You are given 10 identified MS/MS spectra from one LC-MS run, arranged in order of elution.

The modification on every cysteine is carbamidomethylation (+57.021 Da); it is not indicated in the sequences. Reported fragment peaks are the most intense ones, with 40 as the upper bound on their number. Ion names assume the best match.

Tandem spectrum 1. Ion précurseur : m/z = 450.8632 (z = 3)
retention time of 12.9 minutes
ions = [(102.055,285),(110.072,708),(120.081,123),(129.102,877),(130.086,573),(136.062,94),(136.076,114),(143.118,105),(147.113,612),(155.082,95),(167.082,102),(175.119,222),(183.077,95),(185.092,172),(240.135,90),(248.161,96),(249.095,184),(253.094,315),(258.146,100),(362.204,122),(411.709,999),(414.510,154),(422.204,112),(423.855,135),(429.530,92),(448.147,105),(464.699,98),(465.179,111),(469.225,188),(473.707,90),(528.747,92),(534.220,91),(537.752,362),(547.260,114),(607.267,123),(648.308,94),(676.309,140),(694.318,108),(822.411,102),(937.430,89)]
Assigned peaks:
imm E	102.055
imm H	110.072
imm F	120.081
y1-H2O	129.102
y1-NH3	130.086
y1	147.113
internal HD	253.094
y2-H2O	258.146
y6 2+	411.709
prec-CH4SO 3+	429.530
y7 2+	469.225
y8-H2O 2+	528.747
y8 2+	537.752
internal FREN	547.260
y6	822.411
y7	937.430
Top hit: M[+15.9949]EHDFRENEK, probable
Mods: oxidation on M1
Elemental formula: C55H83N17O21S
Monoisotopic mass: 1349.5670 Da
Protein's organism: Caenorhabditis elegans

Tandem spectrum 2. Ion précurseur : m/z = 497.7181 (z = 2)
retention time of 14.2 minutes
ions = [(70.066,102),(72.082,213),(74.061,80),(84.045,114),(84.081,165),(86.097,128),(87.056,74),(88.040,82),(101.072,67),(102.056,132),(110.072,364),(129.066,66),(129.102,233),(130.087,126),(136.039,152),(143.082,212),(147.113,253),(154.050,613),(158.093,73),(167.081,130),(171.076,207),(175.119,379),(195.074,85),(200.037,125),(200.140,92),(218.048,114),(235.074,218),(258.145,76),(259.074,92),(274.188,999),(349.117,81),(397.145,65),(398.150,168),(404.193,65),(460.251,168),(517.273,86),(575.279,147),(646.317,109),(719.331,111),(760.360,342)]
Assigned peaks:
imm V	72.082
imm N	87.056
imm D	88.040
y1-NH3	158.093
b2-CH4SO	171.076
y1	175.119
b2	235.074
y2	274.188
b3	349.117
y4	460.251
y5	575.279
y6	646.317
y7	760.360
Top hit: SM[+15.9949]NADADVR, secure
Mods: oxidation on M2
Elemental formula: C37H63N13O17S
Monoisotopic mass: 993.4186 Da
Protein's organism: Caenorhabditis elegans

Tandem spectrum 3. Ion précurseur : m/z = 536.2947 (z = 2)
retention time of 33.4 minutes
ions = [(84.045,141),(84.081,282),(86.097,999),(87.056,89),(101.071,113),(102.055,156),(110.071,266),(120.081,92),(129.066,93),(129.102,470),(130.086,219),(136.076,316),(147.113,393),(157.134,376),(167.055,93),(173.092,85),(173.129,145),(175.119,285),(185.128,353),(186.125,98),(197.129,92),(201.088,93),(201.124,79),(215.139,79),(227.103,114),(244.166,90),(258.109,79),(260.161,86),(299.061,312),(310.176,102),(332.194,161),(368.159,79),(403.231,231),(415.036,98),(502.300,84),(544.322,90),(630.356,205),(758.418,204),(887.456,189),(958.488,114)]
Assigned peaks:
imm E-H2O	84.045
imm K-NH3	84.081
imm L/I	86.097
internal GA-CO	101.071
imm E	102.055
internal GA	129.066
y1-H2O	129.102
y1-NH3	130.086
y1	147.113
a2	157.134
internal AE-CO	173.092
b2	185.128
internal AE	201.088
y2-NH3	201.124
internal AEG	258.109
y4	332.194
y5	403.231
y6	502.300
y8	630.356
y10	758.418
y11	887.456
y12	958.488
Top hit: IAEGAGAVAGGAK, secure
Mods: none
Elemental formula: C45H78N14O16
Monoisotopic mass: 1070.5720 Da

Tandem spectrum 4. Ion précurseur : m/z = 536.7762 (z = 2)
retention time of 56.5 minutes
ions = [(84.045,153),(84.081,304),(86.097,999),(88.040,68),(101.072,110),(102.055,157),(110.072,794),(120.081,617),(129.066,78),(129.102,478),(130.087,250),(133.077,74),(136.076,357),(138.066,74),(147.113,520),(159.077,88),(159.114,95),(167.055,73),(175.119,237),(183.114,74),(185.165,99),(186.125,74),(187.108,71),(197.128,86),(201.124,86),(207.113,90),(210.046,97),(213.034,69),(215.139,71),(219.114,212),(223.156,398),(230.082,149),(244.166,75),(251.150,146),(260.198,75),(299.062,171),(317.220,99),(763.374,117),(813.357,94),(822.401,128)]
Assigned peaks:
imm E-H2O	84.045
imm K-NH3	84.081
imm L/I	86.097
imm D	88.040
imm E	102.055
imm H	110.072
imm F	120.081
y1-H2O	129.102
y1-NH3	130.087
y1	147.113
a2	223.156
b2	251.150
y2	260.198
y3	317.220
b8	813.357
y8	822.401
Top hit: HIDEGGFGIK, probable
Mods: none
Elemental formula: C48H73N13O15
Monoisotopic mass: 1071.5349 Da
Protein's organism: Caenorhabditis elegans

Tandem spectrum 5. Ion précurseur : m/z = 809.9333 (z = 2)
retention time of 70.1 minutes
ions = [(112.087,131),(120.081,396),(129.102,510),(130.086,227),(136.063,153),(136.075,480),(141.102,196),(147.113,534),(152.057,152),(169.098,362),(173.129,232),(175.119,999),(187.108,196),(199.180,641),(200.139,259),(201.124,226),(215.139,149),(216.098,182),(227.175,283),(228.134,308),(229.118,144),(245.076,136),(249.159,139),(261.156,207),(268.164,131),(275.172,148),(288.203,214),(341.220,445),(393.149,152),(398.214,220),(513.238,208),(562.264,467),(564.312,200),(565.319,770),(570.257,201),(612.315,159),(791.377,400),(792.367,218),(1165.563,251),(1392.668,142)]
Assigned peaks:
y1-H2O	129.102
y1-NH3	130.086
y1	147.113
a2	199.180
b2	227.175
y2	261.156
b3	341.220
y3	398.214
y4	513.238
y5	612.315
y10	1165.563
y12	1392.668
Top hit: IINIDSTHIVDHNK, secure
Mods: none
Elemental formula: C70H115N21O23
Monoisotopic mass: 1617.8475 Da
Protein's organism: Caenorhabditis elegans

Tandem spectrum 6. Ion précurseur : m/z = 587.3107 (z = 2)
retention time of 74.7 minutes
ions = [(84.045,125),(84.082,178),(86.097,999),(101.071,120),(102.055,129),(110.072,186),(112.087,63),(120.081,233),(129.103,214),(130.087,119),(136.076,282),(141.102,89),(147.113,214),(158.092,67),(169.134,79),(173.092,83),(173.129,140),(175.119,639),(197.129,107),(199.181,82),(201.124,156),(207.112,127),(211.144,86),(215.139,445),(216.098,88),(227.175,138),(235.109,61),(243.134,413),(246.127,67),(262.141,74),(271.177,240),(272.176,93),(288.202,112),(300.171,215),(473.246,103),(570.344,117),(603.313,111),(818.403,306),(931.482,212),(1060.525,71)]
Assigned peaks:
imm E-H2O	84.045
imm L/I	86.097
imm Q	101.071
imm E	102.055
imm R-NH3	112.087
y1-NH3	158.092
internal IS-CO	173.129
y1	175.119
internal IS	201.124
a2	215.139
internal SQ	216.098
b2	243.134
y5	603.313
y7	818.403
y8	931.482
y9	1060.525
Top hit: IEISQAEIDR, secure
Mods: none
Elemental formula: C49H84N14O19
Monoisotopic mass: 1172.6037 Da
Protein's organism: Caenorhabditis elegans

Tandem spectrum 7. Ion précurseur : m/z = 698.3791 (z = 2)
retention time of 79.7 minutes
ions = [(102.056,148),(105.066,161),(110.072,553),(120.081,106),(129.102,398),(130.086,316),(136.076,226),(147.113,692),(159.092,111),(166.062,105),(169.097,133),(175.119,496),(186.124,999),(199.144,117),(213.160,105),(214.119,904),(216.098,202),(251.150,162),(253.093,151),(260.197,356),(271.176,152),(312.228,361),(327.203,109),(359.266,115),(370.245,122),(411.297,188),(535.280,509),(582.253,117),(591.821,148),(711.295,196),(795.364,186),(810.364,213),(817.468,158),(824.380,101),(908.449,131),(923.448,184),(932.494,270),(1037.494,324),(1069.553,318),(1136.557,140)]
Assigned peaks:
imm E	102.056
imm H	110.072
y1-H2O	129.102
y1-NH3	130.086
y1	147.113
a2	186.124
internal VI	213.160
b2	214.119
internal IH	251.150
internal HD	253.093
y2	260.197
b3	327.203
y3	359.266
y9 2+	535.280
y10 2+	591.821
b7	795.364
y7	817.468
b8	908.449
y8	932.494
b9	1037.494
y9	1069.553
b10	1136.557
Top hit: NVIHDSEIEVIK, secure
Mods: none
Elemental formula: C61H102N16O21
Monoisotopic mass: 1394.7405 Da
Protein's organism: Caenorhabditis elegans

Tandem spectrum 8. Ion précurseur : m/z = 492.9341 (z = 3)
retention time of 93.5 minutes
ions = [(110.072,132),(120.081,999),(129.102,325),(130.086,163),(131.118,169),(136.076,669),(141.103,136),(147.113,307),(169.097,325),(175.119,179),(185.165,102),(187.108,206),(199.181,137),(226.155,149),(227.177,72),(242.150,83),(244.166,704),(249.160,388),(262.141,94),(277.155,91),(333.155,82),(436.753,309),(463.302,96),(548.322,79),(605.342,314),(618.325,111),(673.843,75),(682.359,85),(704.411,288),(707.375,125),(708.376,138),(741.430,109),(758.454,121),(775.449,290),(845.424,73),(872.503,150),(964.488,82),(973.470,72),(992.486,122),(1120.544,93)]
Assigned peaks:
imm F	120.081
y1-H2O	129.102
y1-NH3	130.086
imm Y	136.076
y1	147.113
y2-H2O	226.155
b2	242.150
y2	244.166
y10 2+	618.325
y11-NH3 2+	673.843
y11 2+	682.359
Top hit: IQLDREPYAFPK, probable
Mods: none
Elemental formula: C69H105N17O19
Monoisotopic mass: 1475.7773 Da

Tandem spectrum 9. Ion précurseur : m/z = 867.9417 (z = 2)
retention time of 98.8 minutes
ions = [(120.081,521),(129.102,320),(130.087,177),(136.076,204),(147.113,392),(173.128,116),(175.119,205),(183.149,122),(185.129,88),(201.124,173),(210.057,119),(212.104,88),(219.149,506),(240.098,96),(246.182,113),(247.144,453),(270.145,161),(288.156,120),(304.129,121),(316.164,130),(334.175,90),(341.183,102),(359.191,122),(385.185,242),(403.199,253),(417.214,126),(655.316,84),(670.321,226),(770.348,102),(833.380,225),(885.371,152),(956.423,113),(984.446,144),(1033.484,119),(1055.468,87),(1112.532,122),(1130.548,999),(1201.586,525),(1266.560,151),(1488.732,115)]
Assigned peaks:
imm F	120.081
y1-H2O	129.102
y1-NH3	130.087
imm Y	136.076
y1	147.113
internal SI-CO	173.128
internal IA	185.129
internal SI	201.124
a2	219.149
y2	246.182
b2	247.144
internal SSI-H2O	270.145
internal SSI	288.156
b3-H2O	316.164
b3	334.175
internal SSIA	359.191
b4-H2O	403.199
internal PSIYGH	655.316
y6	670.321
y7	833.380
y10-H2O	1112.532
y10	1130.548
y11	1201.586
y14	1488.732
Top hit: VFSSIAPSIYGHDDVK, secure
Mods: none
Elemental formula: C79H119N19O25
Monoisotopic mass: 1733.8625 Da
Protein's organism: Caenorhabditis elegans

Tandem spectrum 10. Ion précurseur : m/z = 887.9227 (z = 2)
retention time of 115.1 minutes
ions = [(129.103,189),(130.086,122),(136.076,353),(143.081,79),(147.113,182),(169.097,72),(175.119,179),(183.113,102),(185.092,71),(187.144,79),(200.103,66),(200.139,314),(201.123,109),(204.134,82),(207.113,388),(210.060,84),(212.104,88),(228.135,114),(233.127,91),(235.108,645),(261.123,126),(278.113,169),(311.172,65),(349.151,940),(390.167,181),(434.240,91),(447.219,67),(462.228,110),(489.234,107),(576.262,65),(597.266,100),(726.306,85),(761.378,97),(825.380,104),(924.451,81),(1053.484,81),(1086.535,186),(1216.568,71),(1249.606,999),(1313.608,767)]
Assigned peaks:
imm Y	136.076
y1	175.119
internal NI-CO	200.139
a2	207.113
internal NI	228.135
internal PY-CO	233.127
b2	235.108
internal PY	261.123
internal YN	278.113
b3	349.151
internal PYE	390.167
a4	434.240
b4	462.228
internal PYEV	489.234
y5	597.266
y6	726.306
y7-CH4SO	761.378
y7	825.380
y8	924.451
y9	1053.484
y10	1216.568
y11-CH4SO	1249.606
y11	1313.608
Top hit: AYNIPYEVVETSM[+15.9949]SR, secure
Mods: oxidation on M13
Elemental formula: C77H119N19O27S
Monoisotopic mass: 1773.8244 Da
Protein's organism: Caenorhabditis elegans

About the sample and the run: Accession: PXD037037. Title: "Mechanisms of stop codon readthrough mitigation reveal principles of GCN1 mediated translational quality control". The study's record names Caenorhabditis elegans and Homo sapiens. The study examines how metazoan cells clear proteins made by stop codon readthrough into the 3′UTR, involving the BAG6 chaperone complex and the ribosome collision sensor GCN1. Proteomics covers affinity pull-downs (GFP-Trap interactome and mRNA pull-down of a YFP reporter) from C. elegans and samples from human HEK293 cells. Proteolysis was carried out with trypsin. The instrument in this experiment was Q Exactive HF; ions were fragmented by HCD.